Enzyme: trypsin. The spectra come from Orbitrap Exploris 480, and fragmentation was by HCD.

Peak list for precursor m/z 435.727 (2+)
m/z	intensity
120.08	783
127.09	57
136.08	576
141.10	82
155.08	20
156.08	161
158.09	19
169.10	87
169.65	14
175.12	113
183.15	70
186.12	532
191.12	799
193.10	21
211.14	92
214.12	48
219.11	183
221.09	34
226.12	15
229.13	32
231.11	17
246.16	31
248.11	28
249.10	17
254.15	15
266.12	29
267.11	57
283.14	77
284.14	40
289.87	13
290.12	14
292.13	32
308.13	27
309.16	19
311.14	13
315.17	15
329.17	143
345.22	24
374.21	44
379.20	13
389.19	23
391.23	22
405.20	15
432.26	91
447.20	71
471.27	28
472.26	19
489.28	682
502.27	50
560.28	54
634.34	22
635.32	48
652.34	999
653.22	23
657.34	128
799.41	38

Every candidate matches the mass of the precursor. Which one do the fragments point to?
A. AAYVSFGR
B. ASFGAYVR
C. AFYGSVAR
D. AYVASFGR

The answer is C.

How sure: 99%
Labelled peaks: imm. F = 120.08; imm. Y = 136.08; y_1-NH3 = 158.09; y_1 = 175.12; a_2 = 191.12; int YG-CO = 193.10; b_2 = 219.11; int YG = 221.09; y_2-NH3 = 229.13; y_2 = 246.16; int FY-CO = 283.14; int YGS-H2O = 290.12; int YGS = 308.13; int FY = 311.14; int GSVA = 315.17; y_3 = 345.22; y_4 = 432.26; y_5-H2O = 471.27; y_5-NH3 = 472.26; y_5 = 489.28; y_6-NH3 = 635.32; y_6 = 652.34; y_7 = 799.41